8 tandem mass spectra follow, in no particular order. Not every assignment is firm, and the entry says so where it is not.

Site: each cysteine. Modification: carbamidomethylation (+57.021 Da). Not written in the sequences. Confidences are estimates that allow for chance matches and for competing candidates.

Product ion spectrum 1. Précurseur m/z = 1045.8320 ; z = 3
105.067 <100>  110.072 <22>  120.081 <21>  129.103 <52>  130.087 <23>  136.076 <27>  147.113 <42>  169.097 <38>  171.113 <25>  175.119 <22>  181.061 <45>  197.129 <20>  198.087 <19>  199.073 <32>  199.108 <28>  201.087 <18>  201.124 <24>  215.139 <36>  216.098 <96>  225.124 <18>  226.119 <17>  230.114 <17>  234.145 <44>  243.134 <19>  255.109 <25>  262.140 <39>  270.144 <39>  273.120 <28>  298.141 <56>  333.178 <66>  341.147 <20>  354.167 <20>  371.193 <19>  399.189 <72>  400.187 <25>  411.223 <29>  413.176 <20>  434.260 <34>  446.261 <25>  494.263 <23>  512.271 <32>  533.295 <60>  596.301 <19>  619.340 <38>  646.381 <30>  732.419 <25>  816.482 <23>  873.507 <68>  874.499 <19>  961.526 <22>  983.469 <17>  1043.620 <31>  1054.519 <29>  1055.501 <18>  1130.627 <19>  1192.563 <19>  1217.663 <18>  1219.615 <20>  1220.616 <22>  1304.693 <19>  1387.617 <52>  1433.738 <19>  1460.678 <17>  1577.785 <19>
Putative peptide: SQGGTGSQQTSSHTQTQESSSGLGGLLSIADK picked at isotope +1
Confidence: favoured
Runners-up: SQGGTGSQ(+0.98)QTSSHTQTQESSSGLGGLLSIADK [outside chance]
Either deamidation, or the instrument picked a heavier isotope.
Peak assignments for the first candidate:
immonium H: 110.07
y1-H2O: 129.10
y1-NH3: 130.09
y1: 147.11
b2-H2O: 198.09
b2-NH3: 199.07
b2: 216.10
b3-H2O: 255.11
y2: 262.14
b3: 273.12
y3: 333.18
b5-H2O: 413.18
y4: 446.26
y5: 533.30
y6: 646.38
y8: 816.48
y9: 873.51
y11: 1043.62
y12: 1130.63
y13: 1217.66
y14: 1304.69
y15: 1433.74

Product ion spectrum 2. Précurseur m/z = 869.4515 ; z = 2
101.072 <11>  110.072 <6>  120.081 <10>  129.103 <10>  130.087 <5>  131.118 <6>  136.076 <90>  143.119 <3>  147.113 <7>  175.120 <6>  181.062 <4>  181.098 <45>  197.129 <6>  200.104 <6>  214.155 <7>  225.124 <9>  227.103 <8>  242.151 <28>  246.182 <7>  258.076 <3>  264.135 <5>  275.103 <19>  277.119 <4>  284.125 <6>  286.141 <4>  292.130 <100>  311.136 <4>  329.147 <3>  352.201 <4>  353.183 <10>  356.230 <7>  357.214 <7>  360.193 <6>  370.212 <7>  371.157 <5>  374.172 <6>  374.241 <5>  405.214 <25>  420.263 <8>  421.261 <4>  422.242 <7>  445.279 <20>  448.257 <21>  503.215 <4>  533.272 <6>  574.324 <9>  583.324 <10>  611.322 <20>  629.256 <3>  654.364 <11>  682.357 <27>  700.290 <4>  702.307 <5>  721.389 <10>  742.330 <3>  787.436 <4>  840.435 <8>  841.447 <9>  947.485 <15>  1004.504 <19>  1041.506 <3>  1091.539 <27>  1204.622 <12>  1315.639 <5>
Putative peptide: YQLQLSGPEFEAQVK picked at isotope +1
Confidence: secure
Peak assignments:
immonium Q: 101.07
immonium F: 120.08
y1-H2O: 129.10
y1-NH3: 130.09
immonium Y: 136.08
y1: 147.11
AQ internal: 200.10
QL-CO internal: 214.16
PE internal: 227.10
QL internal: 242.15
y2: 246.18
a2: 264.14
b2-NH3: 275.10
EF internal: 277.12
GPE internal: 284.13
b2: 292.13
EAQ-H2O internal: 311.14
EAQ internal: 329.15
y3-H2O: 356.23
y3-NH3: 357.21
QLQ internal: 370.21
SGPE internal: 371.16
PEF internal: 374.17
y3: 374.24
b3: 405.21
y4: 445.28
PEFE internal: 503.22
b4: 533.27
y5: 574.32
PEFEAQ internal: 702.31
y6: 721.39
y8: 947.49
y9: 1004.50
y10: 1091.54
y11: 1204.62

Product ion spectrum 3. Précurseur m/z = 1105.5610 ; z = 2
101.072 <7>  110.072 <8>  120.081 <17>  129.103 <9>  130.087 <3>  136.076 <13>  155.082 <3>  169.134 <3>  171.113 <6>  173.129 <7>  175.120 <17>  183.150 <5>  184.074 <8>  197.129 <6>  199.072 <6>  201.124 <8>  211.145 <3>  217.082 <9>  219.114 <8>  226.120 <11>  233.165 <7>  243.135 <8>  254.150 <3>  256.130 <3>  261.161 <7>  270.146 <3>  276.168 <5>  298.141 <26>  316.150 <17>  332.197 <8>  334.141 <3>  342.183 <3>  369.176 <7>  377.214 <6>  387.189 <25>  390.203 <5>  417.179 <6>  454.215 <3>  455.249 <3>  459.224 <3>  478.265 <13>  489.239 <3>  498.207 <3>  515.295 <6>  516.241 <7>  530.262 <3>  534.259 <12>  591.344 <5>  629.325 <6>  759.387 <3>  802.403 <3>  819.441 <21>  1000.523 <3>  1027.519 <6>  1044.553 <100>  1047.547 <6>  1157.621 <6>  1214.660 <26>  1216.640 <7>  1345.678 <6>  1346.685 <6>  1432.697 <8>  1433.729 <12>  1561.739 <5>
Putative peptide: DTVAFLESMGLPQPMLTTTR picked at isotope +2
Confidence: secure
Peak assignments:
immonium Q: 101.07
immonium F: 120.08
VA internal: 171.11
TV-CO internal: 173.13
y1: 175.12
LP-CO internal: 183.15
b2-H2O: 199.07
TV internal: 201.12
LP internal: 211.15
b2: 217.08
AF internal: 219.11
PQ internal: 226.12
FL-CO internal: 233.17
LE internal: 243.14
FL internal: 261.16
y2: 276.17
b3-H2O: 298.14
b3: 316.15
AFL internal: 332.20
PML internal: 342.18
b4-H2O: 369.18
y3: 377.21
b4: 387.19
FLE internal: 390.20
PQPM internal: 454.22
y4: 478.27
b5-H2O: 516.24
b5: 534.26
y5: 591.34
b6-H2O: 629.33
y7-NH3: 802.40
y7: 819.44
y9-NH3: 1027.52
y9: 1044.55
y10: 1157.62
y11: 1214.66
y12: 1345.68
y12 M+1: 1346.69

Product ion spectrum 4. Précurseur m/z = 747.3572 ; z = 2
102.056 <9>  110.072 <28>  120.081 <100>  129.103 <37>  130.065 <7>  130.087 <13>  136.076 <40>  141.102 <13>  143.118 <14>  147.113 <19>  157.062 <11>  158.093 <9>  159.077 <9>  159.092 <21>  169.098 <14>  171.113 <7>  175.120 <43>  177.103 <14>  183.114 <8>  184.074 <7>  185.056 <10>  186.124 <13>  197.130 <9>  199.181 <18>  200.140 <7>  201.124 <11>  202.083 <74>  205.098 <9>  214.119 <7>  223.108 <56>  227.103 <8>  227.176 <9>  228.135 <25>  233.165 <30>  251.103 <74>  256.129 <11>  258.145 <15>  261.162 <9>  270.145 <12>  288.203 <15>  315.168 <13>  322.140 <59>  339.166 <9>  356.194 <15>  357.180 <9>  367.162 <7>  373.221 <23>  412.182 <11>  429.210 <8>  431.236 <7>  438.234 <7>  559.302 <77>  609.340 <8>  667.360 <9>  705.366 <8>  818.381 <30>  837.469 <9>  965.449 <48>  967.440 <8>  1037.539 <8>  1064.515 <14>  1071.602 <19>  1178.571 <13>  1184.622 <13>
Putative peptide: SNLNVFGSDWPTR picked at isotope +1
Confidence: secure
Peak assignments:
immonium F: 120.08
y1-NH3: 158.09
immonium W: 159.09
y1: 175.12
FG-CO internal: 177.10
b2-H2O: 184.07
b2-NH3: 185.06
NV-CO internal: 186.12
NL-CO internal: 200.14
b2: 202.08
FG internal: 205.10
NV internal: 214.12
NL internal: 228.14
b3: 315.17
y3-NH3: 356.19
y3: 373.22
b4-NH3: 412.18
b4: 429.21
y4: 559.30
y7: 818.38
y8: 965.45
y9: 1064.52
y10: 1178.57

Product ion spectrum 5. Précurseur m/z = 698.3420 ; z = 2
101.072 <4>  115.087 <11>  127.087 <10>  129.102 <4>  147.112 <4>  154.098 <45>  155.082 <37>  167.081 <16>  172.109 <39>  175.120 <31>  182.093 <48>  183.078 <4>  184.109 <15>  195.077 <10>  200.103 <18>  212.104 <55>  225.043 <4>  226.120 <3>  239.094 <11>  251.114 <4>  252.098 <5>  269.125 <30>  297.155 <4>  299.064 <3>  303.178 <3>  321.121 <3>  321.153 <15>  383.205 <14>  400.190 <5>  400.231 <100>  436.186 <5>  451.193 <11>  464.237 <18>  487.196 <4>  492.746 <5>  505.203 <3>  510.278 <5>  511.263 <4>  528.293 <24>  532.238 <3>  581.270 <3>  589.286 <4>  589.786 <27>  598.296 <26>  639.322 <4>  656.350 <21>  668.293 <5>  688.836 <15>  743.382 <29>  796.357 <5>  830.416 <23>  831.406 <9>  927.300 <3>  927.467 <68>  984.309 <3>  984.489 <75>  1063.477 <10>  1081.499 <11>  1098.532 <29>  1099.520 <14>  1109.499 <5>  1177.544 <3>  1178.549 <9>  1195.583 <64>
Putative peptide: QAPNGPSSQQPQR picked at isotope +1
Confidence: secure
Peak assignments:
a1: 101.07
GP-CO internal: 127.09
GP internal: 155.08
a2: 172.11
y1: 175.12
b2-H2O: 182.09
b2-NH3: 183.08
PN-CO internal: 184.11
b2: 200.10
PN internal: 212.10
QP internal: 226.12
PNG internal: 269.13
b3: 297.16
y2: 303.18
y3-NH3: 383.21
y3: 400.23
b5-NH3: 451.19
y8^2: 464.24
y9^2: 492.75
y4-H2O: 510.28
y4-NH3: 511.26
y4: 528.29
y11-H2O^2: 589.29
y11-NH3^2: 589.79
y11^2: 598.30
y5-NH3: 639.32
y5: 656.35
precursor-H2O^2: 688.84
y6: 743.38
y7: 830.42
y8: 927.47
y9: 984.49
y10-NH3: 1081.50
y10: 1098.53
y11-NH3: 1178.55
y11: 1195.58

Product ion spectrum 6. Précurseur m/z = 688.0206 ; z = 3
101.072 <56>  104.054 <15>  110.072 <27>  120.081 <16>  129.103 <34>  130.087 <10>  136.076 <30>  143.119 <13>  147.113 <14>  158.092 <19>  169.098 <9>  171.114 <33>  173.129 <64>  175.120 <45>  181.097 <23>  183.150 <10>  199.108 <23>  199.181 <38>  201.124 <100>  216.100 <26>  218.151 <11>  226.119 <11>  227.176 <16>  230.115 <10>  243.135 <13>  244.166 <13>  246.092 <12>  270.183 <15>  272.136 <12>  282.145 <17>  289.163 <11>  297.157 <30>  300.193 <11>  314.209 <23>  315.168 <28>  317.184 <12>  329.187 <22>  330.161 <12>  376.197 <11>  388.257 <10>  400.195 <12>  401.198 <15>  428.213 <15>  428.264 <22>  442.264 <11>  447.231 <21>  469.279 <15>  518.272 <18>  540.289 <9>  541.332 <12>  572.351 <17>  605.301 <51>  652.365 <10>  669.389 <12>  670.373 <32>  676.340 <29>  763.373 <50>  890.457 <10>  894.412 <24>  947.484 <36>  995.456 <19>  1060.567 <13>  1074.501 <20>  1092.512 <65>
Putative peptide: VSQILPTTQPTMSASAASNR picked at isotope +2
Confidence: secure
Peak assignments:
immonium Q: 101.07
immonium M: 104.05
y1-NH3: 158.09
b2-H2O: 169.10
y1: 175.12
ASA internal: 230.12
y2-NH3: 272.14
y2: 289.16
b3-H2O: 297.16
b3: 315.17
y7-NH3^2: 330.16
y3: 376.20
PTTQ internal: 428.21
y4: 447.23
y5: 518.27
b5: 541.33
y6: 605.30
y7: 676.34
y8: 763.37
y9: 894.41
y10: 995.46
y11-H2O: 1074.50
y11: 1092.51

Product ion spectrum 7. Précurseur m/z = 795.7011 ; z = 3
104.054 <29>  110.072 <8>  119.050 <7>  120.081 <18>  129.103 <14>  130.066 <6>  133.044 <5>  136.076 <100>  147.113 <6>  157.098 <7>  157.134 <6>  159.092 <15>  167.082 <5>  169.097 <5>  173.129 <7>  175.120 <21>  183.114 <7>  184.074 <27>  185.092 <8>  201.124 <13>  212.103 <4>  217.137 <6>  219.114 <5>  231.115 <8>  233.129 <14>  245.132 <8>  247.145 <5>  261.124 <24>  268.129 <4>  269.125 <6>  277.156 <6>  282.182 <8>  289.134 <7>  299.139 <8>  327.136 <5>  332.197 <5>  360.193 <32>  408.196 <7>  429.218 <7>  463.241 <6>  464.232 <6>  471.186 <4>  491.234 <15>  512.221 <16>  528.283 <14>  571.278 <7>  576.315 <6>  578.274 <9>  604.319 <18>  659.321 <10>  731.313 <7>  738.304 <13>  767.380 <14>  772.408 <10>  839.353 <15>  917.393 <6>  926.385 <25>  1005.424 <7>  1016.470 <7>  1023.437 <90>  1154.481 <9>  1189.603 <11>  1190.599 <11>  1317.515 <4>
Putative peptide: LSVPYVMLYYMPSTCNSAMR picked at isotope +2
Confidence: secure
Peak assignments:
immonium M: 104.05
immonium C(cam): 133.04
immonium Y: 136.08
PS-CO internal: 157.10
PS-H2O internal: 167.08
a2: 173.13
y1: 175.12
b2-H2O: 183.11
PS internal: 185.09
b2: 201.12
ML-CO internal: 217.14
VM internal: 231.12
PY-CO internal: 233.13
ML internal: 245.13
PY internal: 261.12
LY internal: 277.16
b3-H2O: 282.18
y2-NH3: 289.13
YY-CO internal: 299.14
YY internal: 327.14
VPY internal: 360.19
MLY internal: 408.20
y4: 464.23
PYVM internal: 491.23
y9^2: 512.22
y5: 578.27
PYVML internal: 604.32
y6: 738.30
PYVMLY internal: 767.38
b7-H2O: 772.41
y7: 839.35
y8: 926.39
y9-H2O: 1005.42
y9: 1023.44
y10: 1154.48

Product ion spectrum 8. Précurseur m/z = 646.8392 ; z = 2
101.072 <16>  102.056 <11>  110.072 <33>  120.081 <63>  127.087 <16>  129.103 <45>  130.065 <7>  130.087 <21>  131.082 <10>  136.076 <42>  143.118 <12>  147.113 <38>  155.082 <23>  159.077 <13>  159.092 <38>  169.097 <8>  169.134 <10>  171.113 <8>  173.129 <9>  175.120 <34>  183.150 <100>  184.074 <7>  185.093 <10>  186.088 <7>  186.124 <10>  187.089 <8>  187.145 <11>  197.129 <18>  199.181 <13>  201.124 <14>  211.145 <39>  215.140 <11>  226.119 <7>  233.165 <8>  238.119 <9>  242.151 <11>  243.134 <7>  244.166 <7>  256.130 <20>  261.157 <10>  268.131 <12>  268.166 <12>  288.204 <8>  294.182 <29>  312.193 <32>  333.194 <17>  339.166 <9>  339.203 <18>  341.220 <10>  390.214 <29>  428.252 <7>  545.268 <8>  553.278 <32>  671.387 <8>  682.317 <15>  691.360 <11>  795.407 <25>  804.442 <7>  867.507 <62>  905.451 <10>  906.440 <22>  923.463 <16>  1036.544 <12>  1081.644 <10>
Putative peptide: TGPLQLEYGWK picked at isotope +1
Confidence: secure
Peak assignments:
immonium Q: 101.07
immonium E: 102.06
y1-H2O: 129.10
y1-NH3: 130.09
a2: 131.08
immonium Y: 136.08
y1: 147.11
b2: 159.08
immonium W: 159.09
b3-H2O: 238.12
b3: 256.13
GPL internal: 268.17
y2: 333.19
PLQ internal: 339.20
y3: 390.21
y4: 553.28
y5: 682.32
y6: 795.41
y7-H2O: 905.45
y7-NH3: 906.44
y7: 923.46
y8: 1036.54

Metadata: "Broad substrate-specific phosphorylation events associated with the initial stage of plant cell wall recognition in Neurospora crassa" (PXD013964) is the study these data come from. This one is from Neurospora crassa. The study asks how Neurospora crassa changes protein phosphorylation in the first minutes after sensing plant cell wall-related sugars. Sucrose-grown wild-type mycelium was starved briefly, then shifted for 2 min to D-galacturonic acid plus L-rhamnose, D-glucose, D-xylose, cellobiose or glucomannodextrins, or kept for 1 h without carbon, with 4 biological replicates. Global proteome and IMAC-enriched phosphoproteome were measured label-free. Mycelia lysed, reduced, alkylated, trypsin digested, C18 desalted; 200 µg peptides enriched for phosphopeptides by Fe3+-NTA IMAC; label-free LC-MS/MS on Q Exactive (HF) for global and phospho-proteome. The proteins underwent trypsin digestion.